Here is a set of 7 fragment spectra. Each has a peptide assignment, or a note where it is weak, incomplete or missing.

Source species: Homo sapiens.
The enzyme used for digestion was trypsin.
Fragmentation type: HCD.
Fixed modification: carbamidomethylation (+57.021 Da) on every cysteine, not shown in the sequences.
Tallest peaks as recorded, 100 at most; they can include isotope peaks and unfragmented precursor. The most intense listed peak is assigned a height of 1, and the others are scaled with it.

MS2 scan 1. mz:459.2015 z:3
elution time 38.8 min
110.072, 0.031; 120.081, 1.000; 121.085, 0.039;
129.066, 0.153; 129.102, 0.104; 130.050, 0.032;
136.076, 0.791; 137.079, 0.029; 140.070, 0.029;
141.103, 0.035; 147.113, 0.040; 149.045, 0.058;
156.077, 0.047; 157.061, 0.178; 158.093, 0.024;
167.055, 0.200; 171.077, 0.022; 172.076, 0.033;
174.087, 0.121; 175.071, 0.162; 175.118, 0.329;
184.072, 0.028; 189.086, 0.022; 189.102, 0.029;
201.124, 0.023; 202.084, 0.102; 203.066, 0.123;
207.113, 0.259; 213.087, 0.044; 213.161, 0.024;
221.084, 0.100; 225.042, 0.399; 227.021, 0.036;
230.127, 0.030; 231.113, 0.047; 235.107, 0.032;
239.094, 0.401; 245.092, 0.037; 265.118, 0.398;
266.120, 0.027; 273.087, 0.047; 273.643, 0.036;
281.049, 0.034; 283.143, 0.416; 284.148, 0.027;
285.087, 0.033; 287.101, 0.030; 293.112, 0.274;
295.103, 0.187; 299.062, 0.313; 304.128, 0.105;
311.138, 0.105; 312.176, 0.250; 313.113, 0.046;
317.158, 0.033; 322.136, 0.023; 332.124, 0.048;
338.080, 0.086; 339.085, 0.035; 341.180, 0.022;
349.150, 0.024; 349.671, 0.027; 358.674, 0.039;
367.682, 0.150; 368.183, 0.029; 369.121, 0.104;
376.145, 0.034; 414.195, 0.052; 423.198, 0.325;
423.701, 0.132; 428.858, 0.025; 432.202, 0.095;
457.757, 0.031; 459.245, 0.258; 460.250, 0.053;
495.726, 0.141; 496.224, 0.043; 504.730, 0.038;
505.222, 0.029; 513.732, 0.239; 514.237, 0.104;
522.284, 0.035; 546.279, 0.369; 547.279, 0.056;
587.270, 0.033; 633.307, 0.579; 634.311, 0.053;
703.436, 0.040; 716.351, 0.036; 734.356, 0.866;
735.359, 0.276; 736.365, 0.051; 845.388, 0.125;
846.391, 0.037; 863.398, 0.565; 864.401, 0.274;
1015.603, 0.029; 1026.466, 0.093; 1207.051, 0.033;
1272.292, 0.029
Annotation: 175.118 [y1], 312.176 [y2], 230.127 [y3 2+], 546.279 [y4], 273.643 [y4 2+], 633.307 [y5], 317.158 [y5 2+], 734.356 [y6], 367.682 [y6 2+], 863.398 [y7], 432.202 [y7 2+], 1026.466 [y8], 513.732 [y8 2+], 587.270 [y9 2+], 203.066 [b2], 158.093 [y1-NH3], 716.351 [y6-H2O], 358.674 [y6-H2O 2+], 845.388 [y7-H2O], 423.198 [y7-H2O 2+], 504.730 [y8-H2O 2+], 505.222 [y8-NH3 2+], 332.124 [b3-H2O], 175.071 [a2], 322.136 [a3], 171.077 [int(TS-H2O)], 189.086 [int(TS)], 207.113 [int(SF-CO)], 235.107 [int(SF)], 265.118 [int(YE-CO)], 283.143 [int(FY-CO)], 293.112 [int(YE)], 311.138 [int(FY)], 110.072 [H immonium], 120.081 [F immonium], 136.076 [Y immonium], 121.085 [F immonium iso1], 137.079 [Y immonium iso1], 266.120 [int(YE-CO) iso1], 284.148 [int(FY-CO) iso1], 368.183 [y6 2+ iso1], 423.701 [y7-H2O 2+ iso1], 514.237 [y8 2+ iso1], 547.279 [y4 iso1], 634.311 [y5 iso1], 735.359 [y6 iso1], 736.365 [y6 iso2], 846.391 [y7-H2O iso1], 864.401 [y7 iso1]
Top candidate: N[+0.9840]SFYETSSFHR (high, 98%)
Formula: C61H82N16O21
Theoretical neutral mass: 1374.5840 Da
Protein's organism: Homo sapiens

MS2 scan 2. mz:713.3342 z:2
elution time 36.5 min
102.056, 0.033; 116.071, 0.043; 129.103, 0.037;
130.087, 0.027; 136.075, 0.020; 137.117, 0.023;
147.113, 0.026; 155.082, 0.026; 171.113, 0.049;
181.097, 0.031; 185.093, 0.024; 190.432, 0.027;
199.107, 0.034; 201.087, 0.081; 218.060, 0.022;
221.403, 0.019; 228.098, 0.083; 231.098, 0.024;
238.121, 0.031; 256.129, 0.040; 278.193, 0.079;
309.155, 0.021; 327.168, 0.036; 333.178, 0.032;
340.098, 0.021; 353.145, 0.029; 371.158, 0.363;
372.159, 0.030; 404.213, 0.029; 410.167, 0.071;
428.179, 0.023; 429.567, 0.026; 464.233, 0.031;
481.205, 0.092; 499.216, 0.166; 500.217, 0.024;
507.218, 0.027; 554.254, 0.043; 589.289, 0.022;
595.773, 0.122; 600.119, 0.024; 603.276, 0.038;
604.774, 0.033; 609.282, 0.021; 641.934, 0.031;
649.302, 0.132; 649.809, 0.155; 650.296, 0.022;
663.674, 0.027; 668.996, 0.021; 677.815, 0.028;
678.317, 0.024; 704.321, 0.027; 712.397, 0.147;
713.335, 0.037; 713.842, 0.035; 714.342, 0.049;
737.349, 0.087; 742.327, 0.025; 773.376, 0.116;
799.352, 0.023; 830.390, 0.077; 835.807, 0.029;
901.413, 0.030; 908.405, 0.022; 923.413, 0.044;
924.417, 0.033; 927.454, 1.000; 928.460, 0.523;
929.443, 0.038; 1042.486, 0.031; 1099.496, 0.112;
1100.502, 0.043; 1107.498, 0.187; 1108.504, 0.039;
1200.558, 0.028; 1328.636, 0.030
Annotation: 147.113 [y1], 333.178 [y3], 404.213 [y4], 589.289 [y6], 773.376 [y8], 830.390 [y9], 927.454 [y10], 464.233 [y10 2+], 1042.486 [y11], 1099.496 [y12], 1200.558 [y13], 649.302 [y14 2+], 677.815 [y15 2+], 327.168 [b4], 499.216 [b6], 129.103 [y1-H2O], 130.087 [y1-NH3], 309.155 [b4-H2O], 481.205 [b6-H2O], 704.321 [p-H2O 2+], 713.335 [p 2+], 155.082 [int(GP)], 171.113 [int(PT-CO)], 181.097 [int(PT-H2O)], 185.093 [int(PS)], 199.107 [int(PT)], 238.121 [int(GPT-H2O)], 256.129 [int(GPT)], 371.158 [int(PTGD)], 102.056 [E immonium], 372.159 [int(PTGD) iso1], 500.217 [b6 iso1], 649.809 [y14 2+ iso1], 678.317 [y15 2+ iso1], 713.842 [p 2+ iso1], 714.342 [p 2+ iso2], 928.460 [y10 iso1], 1100.502 [y12 iso1]
Top candidate: AGPTGDPGPSGQAGEK (high, 99%)
Formula: C58H92N18O24
Theoretical neutral mass: 1424.6532 Da
Protein's organism: Homo sapiens

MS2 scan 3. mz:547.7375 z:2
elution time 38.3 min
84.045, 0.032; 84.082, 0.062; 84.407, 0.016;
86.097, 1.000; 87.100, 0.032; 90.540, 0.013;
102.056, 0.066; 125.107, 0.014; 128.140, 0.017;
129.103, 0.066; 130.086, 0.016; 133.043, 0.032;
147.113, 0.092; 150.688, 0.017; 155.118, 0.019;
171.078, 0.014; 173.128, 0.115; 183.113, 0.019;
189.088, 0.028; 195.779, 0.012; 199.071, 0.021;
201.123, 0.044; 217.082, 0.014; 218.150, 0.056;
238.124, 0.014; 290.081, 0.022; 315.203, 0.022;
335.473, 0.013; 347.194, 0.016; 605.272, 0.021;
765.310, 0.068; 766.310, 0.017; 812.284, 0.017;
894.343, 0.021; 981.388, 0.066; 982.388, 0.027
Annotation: 147.113 [y1], 218.150 [y2], 347.194 [y3], 605.272 [y5], 765.310 [y6], 894.343 [y7], 981.388 [y8], 201.123 [b2], 129.103 [y1-H2O], 130.086 [y1-NH3], 183.113 [b2-H2O], 173.128 [a2], 189.088 [int(SE-CO)], 199.071 [int(SE-H2O)], 217.082 [int(SE)], 290.081 [int(EC)], 84.045 [E-H2O immonium], 84.082 [K-NH3 immonium], 86.097 [L/I immonium], 102.056 [E immonium], 133.043 [C(cam) immonium], 87.100 [L/I immonium iso1], 766.310 [y6 iso1], 982.388 [y8 iso1]
Top candidate: LSECEEQ[+0.9840]AK (high, 99%)
Formula: C43H71N11O20S
Theoretical neutral mass: 1093.4598 Da
Protein's organism: Homo sapiens

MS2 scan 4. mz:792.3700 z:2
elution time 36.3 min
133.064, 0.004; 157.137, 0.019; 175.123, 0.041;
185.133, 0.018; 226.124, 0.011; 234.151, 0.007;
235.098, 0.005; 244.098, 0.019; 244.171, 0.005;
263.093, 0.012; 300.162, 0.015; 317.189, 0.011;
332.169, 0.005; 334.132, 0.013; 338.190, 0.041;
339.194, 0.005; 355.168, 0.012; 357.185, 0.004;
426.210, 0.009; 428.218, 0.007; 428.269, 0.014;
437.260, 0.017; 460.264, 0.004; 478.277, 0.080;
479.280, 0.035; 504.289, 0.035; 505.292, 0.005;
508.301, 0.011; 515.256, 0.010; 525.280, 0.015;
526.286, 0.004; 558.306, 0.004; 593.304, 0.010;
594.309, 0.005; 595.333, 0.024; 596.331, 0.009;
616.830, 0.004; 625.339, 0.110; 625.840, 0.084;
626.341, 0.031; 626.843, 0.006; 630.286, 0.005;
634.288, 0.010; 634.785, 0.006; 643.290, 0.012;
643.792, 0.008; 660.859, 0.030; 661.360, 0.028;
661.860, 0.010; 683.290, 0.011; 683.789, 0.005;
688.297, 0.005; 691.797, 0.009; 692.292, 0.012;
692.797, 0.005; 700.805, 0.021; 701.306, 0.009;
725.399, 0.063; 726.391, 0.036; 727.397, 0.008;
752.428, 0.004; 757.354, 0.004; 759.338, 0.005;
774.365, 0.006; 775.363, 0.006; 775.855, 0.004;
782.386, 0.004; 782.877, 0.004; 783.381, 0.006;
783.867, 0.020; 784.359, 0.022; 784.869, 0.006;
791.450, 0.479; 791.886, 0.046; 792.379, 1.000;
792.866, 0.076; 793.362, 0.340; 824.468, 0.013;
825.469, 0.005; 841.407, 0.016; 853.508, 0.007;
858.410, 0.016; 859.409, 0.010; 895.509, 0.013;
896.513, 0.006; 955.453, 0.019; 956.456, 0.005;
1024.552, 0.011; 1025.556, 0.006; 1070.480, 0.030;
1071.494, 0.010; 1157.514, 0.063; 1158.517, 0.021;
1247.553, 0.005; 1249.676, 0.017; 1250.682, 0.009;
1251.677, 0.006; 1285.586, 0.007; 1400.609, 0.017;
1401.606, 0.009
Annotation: 263.093 [b2], 334.132 [b3], 955.453 [b9], 782.877 [p-H2O 2+], 783.381 [p-NH3 2+], 791.886 [p 2+], 956.456 [b9 iso1]
Top candidate: MMAPQEAVPAEPSPK selected as M+1 (low, 60%); else MMAPQ[+0.9840]EAVPAEPSPK (very low, 20%)

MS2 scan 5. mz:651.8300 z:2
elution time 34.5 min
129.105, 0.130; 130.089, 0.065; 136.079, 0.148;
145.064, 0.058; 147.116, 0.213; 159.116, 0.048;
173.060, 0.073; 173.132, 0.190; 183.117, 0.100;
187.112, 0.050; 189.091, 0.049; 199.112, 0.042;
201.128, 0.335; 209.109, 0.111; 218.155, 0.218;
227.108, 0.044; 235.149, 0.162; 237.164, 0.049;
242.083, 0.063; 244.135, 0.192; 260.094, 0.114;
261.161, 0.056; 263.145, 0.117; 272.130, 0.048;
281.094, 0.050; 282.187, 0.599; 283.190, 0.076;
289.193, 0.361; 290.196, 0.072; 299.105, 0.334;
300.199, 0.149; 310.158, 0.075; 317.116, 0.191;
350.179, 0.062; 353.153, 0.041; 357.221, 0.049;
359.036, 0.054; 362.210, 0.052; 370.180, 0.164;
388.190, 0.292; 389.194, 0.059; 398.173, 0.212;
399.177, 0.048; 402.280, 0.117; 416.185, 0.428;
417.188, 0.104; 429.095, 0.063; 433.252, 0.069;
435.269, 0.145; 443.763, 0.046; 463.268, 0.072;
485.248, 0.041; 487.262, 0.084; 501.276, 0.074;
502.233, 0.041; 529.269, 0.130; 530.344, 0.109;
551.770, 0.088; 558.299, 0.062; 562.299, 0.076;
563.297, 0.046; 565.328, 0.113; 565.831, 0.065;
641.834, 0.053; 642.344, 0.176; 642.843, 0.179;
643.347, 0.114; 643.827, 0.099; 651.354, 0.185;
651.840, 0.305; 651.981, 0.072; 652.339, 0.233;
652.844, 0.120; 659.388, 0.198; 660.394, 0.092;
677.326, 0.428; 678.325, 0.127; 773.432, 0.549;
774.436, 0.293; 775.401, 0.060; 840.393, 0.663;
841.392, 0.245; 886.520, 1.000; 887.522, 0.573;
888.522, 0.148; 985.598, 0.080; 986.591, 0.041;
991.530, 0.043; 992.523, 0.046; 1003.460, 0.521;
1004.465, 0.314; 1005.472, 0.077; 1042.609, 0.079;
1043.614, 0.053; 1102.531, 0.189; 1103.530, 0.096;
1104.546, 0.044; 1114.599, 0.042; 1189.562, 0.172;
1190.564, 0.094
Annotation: 416.185 [b5], 529.269 [b6], 642.344 [y6-H2O], 398.173 [b5-H2O], 399.177 [b5-H2O iso1], 417.188 [b5 iso1], 643.347 [y6-H2O iso1]
Top candidate: GDSGVLNEQ[+0.9840]IAAK (very low, 35%); else GDSGVLN[+0.9840]EQIAAK (very low, 20%)

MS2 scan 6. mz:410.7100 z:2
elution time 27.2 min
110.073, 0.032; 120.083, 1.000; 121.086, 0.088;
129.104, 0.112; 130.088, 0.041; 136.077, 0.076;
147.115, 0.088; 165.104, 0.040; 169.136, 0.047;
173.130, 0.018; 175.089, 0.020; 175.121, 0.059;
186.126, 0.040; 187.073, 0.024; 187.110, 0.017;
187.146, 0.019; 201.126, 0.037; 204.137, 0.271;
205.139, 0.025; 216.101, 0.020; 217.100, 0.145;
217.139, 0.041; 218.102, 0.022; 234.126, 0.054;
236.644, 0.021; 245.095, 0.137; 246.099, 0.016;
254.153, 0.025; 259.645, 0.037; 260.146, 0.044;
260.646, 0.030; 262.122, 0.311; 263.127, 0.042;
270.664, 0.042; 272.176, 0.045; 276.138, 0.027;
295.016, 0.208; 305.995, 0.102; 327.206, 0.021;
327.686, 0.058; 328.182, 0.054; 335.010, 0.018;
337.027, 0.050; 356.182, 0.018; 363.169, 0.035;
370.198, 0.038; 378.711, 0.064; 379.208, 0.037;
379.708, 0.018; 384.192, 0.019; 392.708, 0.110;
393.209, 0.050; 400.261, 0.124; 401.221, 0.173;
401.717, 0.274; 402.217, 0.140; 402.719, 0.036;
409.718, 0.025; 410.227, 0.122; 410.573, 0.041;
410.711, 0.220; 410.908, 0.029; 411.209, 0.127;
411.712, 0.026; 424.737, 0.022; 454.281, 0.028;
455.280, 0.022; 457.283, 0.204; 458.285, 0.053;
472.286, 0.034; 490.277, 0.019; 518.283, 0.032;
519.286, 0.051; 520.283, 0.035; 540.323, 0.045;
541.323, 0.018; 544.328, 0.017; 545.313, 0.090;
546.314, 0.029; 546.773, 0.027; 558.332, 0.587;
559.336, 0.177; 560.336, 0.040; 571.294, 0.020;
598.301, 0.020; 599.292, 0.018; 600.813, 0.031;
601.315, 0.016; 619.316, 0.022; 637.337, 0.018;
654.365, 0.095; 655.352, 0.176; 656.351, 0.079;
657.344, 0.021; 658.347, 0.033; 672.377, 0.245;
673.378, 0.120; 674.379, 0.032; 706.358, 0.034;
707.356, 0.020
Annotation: 147.115 [y1], 204.137 [y2], 400.261 [y4], 457.283 [y5], 558.332 [y6], 672.377 [y7], 262.122 [b2], 363.169 [b3], 129.104 [y1-H2O], 130.088 [y1-NH3], 186.126 [y2-H2O], 187.110 [y2-NH3], 540.323 [y6-H2O], 270.664 [y6-H2O 2+], 654.365 [y7-H2O], 655.352 [y7-NH3], 327.686 [y7-H2O 2+], 328.182 [y7-NH3 2+], 245.095 [b2-NH3], 598.301 [b6-H2O], 599.292 [b6-NH3], 234.126 [a2], 401.221 [p-H2O 2+], 401.717 [p-NH3 2+], 410.227 [p 2+], 216.101 [int(NT)], 254.153 [int(GPV)], 120.083 [F immonium], 121.086 [F immonium iso1], 205.139 [y2 iso1], 246.099 [b2-NH3 iso1], 263.127 [b2 iso1], 402.217 [p-NH3 2+ iso1], 402.719 [p-NH3 2+ iso2], 458.285 [y5 iso1], 541.323 [y6-H2O iso1], 559.336 [y6 iso1], 560.336 [y6 iso2], 656.351 [y7-NH3 iso1], 673.378 [y7 iso1], 674.379 [y7 iso2]
Top candidate: FNTGPVGK selected as M+1 (fairly high, 90%)
Formula: C37H58N10O11
Theoretical neutral mass: 818.4287 Da
Protein's organism: Homo sapiens

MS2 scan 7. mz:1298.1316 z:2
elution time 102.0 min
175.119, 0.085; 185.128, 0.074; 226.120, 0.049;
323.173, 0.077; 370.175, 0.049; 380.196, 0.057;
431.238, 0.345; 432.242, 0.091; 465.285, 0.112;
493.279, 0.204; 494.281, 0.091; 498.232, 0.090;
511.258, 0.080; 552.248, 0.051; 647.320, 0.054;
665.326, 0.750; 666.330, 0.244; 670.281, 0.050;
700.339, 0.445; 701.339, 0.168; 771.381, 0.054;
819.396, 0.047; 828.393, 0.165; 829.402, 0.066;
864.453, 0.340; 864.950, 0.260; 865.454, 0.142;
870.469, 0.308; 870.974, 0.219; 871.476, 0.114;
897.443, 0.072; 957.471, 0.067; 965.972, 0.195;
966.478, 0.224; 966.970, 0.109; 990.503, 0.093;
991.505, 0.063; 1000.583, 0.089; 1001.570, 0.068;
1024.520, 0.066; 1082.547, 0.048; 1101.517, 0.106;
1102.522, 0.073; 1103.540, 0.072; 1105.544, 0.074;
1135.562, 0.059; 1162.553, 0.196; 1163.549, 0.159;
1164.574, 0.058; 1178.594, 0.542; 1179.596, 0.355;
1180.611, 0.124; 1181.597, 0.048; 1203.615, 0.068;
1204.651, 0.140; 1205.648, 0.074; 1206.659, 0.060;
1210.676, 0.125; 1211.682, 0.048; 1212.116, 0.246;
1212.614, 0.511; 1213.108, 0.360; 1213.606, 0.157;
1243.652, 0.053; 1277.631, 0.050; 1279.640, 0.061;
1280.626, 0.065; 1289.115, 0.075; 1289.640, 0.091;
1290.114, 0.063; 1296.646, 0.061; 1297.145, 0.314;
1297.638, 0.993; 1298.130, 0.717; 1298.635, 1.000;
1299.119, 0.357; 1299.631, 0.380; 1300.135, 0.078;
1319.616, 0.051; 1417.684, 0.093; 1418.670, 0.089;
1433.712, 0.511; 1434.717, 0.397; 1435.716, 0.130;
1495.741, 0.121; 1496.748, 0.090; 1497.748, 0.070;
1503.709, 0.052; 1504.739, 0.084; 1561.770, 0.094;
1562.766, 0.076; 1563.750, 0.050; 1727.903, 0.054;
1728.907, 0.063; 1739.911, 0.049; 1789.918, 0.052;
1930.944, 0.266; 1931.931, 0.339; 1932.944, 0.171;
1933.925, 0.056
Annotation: 175.119 [y1], 431.238 [y4], 700.339 [y7], 771.381 [y8], 828.393 [y9], 1024.520 [y11], 1178.594 [y13], 1279.640 [y14], 1433.712 [y16], 1504.739 [y17], 1561.770 [y18], 1930.944 [y22], 965.972 [y22 2+], 1212.116 [y28 2+], 552.248 [b7], 665.326 [b8], 819.396 [b10], 1162.553 [b14], 1417.684 [b17], 1319.616 [y15-NH3], 957.471 [y22-NH3 2+], 1203.615 [y28-NH3 2+], 647.320 [b8-H2O], 1289.115 [p-H2O 2+], 1289.640 [p-NH3 2+], 1298.130 [p 2+], 226.120 [int(GPA)], 323.173 [int(PGPA)], 370.175 [int(PGSQ)], 380.196 [int(PGPAG)], 493.279 [int(PGPAGL)], 498.232 [int(PGSQGA)], 432.242 [y4 iso1], 494.281 [int(PGPAGL) iso1], 666.330 [b8 iso1], 701.339 [y7 iso1], 829.402 [y9 iso1], 966.478 [y22 2+ iso1], 1163.549 [b14 iso1], 1179.596 [y13 iso1], 1212.614 [y28 2+ iso1], 1213.108 [y28 2+ iso2], 1213.606 [y28 2+ iso3], 1298.635 [p 2+ iso1], 1434.717 [y16 iso1], 1435.716 [y16 iso2], 1562.766 [y18 iso1]
Top candidate: GDPGPAGLPGSQGAPGTPGPVGAPGDAGQR (high, 99%)
Formula: C109H171N35O39
Theoretical neutral mass: 2594.2473 Da
Protein's organism: Homo sapiens